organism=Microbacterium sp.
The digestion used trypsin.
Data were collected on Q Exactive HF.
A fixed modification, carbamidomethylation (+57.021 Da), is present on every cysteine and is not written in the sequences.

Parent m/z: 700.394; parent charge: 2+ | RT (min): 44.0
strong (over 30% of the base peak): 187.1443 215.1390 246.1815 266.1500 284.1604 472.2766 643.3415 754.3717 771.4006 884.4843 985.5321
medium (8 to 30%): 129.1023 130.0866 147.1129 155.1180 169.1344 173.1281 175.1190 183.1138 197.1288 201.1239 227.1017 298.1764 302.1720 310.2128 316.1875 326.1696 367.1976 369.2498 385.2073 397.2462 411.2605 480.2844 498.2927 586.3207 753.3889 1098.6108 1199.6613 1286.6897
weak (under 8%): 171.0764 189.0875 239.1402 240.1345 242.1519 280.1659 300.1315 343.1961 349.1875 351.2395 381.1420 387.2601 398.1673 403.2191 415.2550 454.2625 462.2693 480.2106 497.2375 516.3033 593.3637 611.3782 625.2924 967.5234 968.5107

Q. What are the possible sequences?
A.
1) LSTLTLQGNPEVK, probability 99%

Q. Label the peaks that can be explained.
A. 129.1023 -> y1-H2O | 130.0866 -> y1-NH3 | 147.1129 -> y1 | 171.0764 -> int. ST-H2O | 173.1281 -> a2 | 183.1138 -> b2-H2O | 187.1443 -> int. TL-CO | 189.0875 -> int. ST | 197.1288 -> int. TL-H2O | 201.1239 -> b2 | 215.1390 -> int. TL | 227.1017 -> int. PE | 242.1519 -> int. LQ | 246.1815 -> y2 | 284.1604 -> b3-H2O | 298.1764 -> int. TLT-H2O | 300.1315 -> int. QGN | 302.1720 -> b3 | 316.1875 -> int. TLT | 326.1696 -> int. PEV | 343.1961 -> int. TLQ | 387.2601 -> a4 | 397.2462 -> b4-H2O | 398.1673 -> int. GNPE | 403.2191 -> int. STLT | 415.2550 -> b4 | 454.2625 -> y4-H2O | 472.2766 -> y4 | 498.2927 -> b5-H2O | 516.3033 -> b5 | 586.3207 -> y5 | 611.3782 -> b6-H2O | 643.3415 -> y6 | 753.3889 -> y7-H2O | 754.3717 -> y7-NH3 | 771.4006 -> y7 | 884.4843 -> y8 | 967.5234 -> y9-H2O | 968.5107 -> y9-NH3 | 985.5321 -> y9 | 1098.6108 -> y10 | 1199.6613 -> y11 | 1286.6897 -> y12